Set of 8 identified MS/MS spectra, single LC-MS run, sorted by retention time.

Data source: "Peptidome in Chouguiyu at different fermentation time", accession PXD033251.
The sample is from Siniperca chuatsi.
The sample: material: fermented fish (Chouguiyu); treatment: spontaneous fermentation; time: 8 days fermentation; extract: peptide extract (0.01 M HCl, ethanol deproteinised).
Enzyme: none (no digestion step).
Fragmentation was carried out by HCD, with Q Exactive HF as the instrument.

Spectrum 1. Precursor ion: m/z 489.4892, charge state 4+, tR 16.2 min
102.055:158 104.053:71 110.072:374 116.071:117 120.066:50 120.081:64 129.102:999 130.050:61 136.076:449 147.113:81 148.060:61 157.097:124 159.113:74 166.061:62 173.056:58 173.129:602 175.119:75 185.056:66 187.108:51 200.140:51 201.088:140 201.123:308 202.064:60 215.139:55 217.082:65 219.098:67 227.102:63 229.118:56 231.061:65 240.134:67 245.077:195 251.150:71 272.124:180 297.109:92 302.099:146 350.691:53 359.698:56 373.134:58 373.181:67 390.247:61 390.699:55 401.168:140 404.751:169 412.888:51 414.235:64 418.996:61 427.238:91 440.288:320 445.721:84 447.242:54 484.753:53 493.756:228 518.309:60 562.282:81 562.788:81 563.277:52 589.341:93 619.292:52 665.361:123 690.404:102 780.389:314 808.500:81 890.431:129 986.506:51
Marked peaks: 175.119 -> y1 | 390.247 -> y3 | 518.309 -> y4 | 589.341 -> y5 | 359.698 -> y6++ | 240.134 -> y6+++ | 890.431 -> y8 | 445.721 -> y8++ | 157.097 -> b2 | 619.292 -> b12++ | 350.691 -> y6-H2O++ | 129.102 -> a2 | 272.124 -> VGD internal | 302.099 -> GDE internal | 373.134 -> GDEA internal | 401.168 -> VGDE internal | 102.055 -> imm. E | 104.053 -> imm. M | 136.076 -> imm. Y
ID: VGMGQKDSYVGDEAQSKR
How sure: 90%
Other possibilities: none found

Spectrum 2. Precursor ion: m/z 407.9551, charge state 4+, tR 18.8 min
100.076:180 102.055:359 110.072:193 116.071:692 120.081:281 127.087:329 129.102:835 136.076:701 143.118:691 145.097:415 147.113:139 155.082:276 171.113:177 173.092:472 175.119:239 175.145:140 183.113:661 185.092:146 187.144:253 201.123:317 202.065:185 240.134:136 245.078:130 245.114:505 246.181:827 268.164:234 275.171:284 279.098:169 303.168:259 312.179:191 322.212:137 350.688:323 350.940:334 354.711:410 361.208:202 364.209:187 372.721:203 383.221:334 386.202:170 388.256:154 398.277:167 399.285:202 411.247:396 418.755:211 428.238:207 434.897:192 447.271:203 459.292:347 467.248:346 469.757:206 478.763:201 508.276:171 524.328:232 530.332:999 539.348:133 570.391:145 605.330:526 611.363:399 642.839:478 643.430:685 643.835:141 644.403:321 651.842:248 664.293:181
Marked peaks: 175.119 -> y1 | 312.179 -> y2 | 411.247 -> y3 | 524.328 -> y4 | 611.363 -> y5 | 354.711 -> y6++ | 383.221 -> y7++ | 386.202 -> b3 | 664.293 -> b5 | 240.134 -> b2-NH3 | 120.081 -> b2-H2O++ | 185.092 -> b3-NH3++ | 102.055 -> imm. E | 110.072 -> imm. H | 136.076 -> imm. Y
ID: KQEYDEAGPSIVHR
How sure: 90%
Other possibilities: none found

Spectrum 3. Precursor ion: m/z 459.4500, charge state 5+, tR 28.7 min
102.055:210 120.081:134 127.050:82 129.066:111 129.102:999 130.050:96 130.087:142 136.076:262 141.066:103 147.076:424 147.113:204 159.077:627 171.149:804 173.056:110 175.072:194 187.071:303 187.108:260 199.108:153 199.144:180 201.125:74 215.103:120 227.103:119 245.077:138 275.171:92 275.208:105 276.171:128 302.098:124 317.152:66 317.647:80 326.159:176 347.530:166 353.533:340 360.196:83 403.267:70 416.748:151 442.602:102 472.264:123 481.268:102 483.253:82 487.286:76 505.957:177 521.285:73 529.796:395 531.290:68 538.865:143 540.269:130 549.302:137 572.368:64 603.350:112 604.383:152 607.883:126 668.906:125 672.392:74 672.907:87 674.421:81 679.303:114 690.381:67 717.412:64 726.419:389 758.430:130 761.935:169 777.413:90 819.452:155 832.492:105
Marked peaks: 147.113 -> y1 | 572.368 -> y10++ | 607.883 -> y11++ | 758.430 -> y14++ | 505.957 -> y14+++ | 679.303 -> b6 | 129.102 -> y1-H2O | 130.087 -> y1-NH3 | 102.055 -> imm. E | 136.076 -> imm. Y
ID: GQKDSYVGDEAQSKRGILTLK
How sure: 90%
Other possibilities: none found

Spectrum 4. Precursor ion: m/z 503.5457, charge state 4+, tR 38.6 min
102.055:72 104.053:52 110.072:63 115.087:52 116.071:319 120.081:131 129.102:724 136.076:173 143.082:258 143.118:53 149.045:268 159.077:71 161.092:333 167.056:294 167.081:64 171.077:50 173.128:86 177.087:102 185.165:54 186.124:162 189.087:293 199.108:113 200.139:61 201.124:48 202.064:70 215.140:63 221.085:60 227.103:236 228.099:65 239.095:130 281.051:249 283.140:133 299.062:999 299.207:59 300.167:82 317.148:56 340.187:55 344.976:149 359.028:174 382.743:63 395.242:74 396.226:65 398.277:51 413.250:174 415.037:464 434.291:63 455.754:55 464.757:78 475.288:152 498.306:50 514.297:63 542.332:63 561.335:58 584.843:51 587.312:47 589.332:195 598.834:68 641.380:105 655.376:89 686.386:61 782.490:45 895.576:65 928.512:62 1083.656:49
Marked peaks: 177.087 -> y2 | 475.288 -> y5 | 589.332 -> y6 | 928.512 -> y9 | 464.757 -> y9++ | 189.087 -> b2 | 317.148 -> b4 | 587.312 -> b7 | 686.386 -> b8 | 1083.656 -> b12 | 542.332 -> b12++ | 655.376 -> b14++ | 159.077 -> y2-H2O | 201.124 -> y4-NH3++ | 455.754 -> y9-H2O++ | 171.077 -> b2-H2O | 228.099 -> b3-H2O | 161.092 -> a2 | 299.207 -> KAV internal | 300.167 -> NGK internal | 340.187 -> IPE internal | 398.277 -> GKVI internal | 413.250 -> LNGK internal | 102.055 -> imm. E
ID: STGAAKAVGKVIPELNGKLTG
How sure: 90%
Other possibilities: none found

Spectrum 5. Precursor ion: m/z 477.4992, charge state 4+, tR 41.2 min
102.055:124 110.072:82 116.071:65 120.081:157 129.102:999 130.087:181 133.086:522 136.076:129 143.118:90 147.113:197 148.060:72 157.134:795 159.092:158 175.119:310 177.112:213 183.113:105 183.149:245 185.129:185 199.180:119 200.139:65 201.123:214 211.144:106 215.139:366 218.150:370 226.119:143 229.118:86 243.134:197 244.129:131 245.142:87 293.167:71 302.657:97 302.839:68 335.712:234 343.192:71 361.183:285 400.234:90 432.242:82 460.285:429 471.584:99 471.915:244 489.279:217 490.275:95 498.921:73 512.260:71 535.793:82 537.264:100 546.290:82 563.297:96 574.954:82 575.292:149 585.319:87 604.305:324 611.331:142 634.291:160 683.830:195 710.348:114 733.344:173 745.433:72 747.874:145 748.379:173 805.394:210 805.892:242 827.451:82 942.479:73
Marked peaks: 147.113 -> y1 | 218.150 -> y2 | 460.285 -> y4 | 512.260 -> y8++ | 634.291 -> y10++ | 683.830 -> y11++ | 747.874 -> y12++ | 498.921 -> y12+++ | 805.394 -> y13++ | 537.264 -> y13+++ | 574.954 -> y14+++ | 185.129 -> b2 | 585.319 -> b10++ | 129.102 -> y1-H2O | 130.087 -> y1-NH3 | 200.139 -> y2-H2O | 201.123 -> y2-NH3 | 157.134 -> a2 | 102.055 -> imm. E | 136.076 -> imm. Y | 575.292 -> y14+++ M+1 | 748.379 -> y12++ M+1 | 805.892 -> y13++ M+1
ID: ALIDKVDEERYDLEAK
How sure: 99%
Other possibilities: none found

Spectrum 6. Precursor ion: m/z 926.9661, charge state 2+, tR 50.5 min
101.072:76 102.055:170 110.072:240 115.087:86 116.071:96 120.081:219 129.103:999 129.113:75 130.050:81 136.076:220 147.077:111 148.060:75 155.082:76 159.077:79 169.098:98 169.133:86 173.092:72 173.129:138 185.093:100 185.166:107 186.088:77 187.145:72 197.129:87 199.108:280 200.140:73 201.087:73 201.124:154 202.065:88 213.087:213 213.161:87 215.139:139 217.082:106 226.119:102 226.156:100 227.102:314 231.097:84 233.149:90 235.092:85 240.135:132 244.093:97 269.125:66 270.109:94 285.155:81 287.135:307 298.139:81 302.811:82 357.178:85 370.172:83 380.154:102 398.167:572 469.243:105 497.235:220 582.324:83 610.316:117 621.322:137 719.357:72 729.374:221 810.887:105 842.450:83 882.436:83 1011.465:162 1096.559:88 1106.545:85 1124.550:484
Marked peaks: 233.149 -> y2 | 729.374 -> y7 | 842.450 -> y8 | 719.357 -> b7 | 882.436 -> b8 | 1011.465 -> b9 | 1124.550 -> b10 | 810.887 -> b15++ | 102.055 -> y1-H2O | 215.139 -> y2-H2O | 244.093 -> b3-H2O | 357.178 -> b4-H2O | 497.235 -> b9-H2O++ | 1106.545 -> b10-H2O | 147.077 -> a2 | 270.109 -> PDG internal | 285.155 -> GQV internal | 398.167 -> PDGQ internal | 610.316 -> PDGQVI internal | 101.072 -> imm. Q | 136.076 -> imm. Y
ID: SSSLEKSYELPDGQVIT
How sure: 90%
Other possibilities: none found

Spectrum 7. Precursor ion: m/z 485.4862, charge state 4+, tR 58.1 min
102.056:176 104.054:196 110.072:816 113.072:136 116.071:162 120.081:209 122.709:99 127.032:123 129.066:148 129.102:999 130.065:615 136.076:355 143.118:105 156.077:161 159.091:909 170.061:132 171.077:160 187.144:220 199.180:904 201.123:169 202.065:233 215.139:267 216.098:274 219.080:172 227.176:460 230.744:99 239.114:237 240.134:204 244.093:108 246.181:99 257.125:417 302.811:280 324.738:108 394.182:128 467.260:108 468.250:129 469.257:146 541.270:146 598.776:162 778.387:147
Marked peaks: 257.125 -> y2 | 129.066 -> y2++ | 394.182 -> y3 | 541.270 -> y8++ | 598.776 -> y9++ | 227.176 -> b2 | 102.056 -> y1-H2O | 239.114 -> y2-H2O | 199.180 -> a2 | 187.144 -> IT-CO internal | 215.139 -> IT internal | 216.098 -> TN internal | 104.054 -> imm. M | 110.072 -> imm. H | 159.091 -> imm. W
ID: IITNWDDMEKIWHHT
How sure: 90%
Other possibilities: none found

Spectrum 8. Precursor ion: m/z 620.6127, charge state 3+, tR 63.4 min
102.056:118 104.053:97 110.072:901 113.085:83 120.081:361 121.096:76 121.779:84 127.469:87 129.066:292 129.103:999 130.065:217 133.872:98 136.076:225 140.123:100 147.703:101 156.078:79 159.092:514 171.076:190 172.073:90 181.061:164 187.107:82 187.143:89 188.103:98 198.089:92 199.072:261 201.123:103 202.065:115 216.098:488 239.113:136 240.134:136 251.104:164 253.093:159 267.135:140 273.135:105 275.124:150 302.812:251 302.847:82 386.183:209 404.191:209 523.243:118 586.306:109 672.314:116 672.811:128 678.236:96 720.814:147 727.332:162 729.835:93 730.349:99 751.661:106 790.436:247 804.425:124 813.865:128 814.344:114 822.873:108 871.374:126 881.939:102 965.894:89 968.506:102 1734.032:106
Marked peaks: 267.135 -> y2 | 404.191 -> y3 | 727.332 -> y5 | 968.506 -> y7 | 672.314 -> y10++ | 729.835 -> y11++ | 822.873 -> y12++ | 216.098 -> b2 | 386.183 -> y3-H2O | 523.243 -> y4-H2O | 720.814 -> y11-H2O++ | 813.865 -> y12-H2O++ | 814.344 -> y12-NH3++ | 871.374 -> y13-NH3++ | 198.089 -> b2-H2O | 199.072 -> b2-NH3 | 188.103 -> a2 | 239.113 -> HT internal | 275.124 -> HH internal | 102.056 -> imm. E | 104.053 -> imm. M | 110.072 -> imm. H | 120.081 -> imm. F | 159.092 -> imm. W | 672.811 -> y10++ M+1
ID: TNWDDMEKIWHHTF
How sure: 99%
Other possibilities: none found